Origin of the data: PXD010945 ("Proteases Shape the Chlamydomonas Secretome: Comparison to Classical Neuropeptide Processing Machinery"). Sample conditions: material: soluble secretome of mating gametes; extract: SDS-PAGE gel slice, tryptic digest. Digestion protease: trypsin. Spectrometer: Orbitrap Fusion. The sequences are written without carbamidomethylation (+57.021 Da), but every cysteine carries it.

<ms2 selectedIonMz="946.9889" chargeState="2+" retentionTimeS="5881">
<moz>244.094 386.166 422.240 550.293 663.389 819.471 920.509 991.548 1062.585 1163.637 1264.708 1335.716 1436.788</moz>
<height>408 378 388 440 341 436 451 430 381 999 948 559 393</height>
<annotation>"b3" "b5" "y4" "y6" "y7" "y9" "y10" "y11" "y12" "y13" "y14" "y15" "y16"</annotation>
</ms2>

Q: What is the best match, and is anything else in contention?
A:
* ADGAAATATTAATGVLGAGFAK, 0.99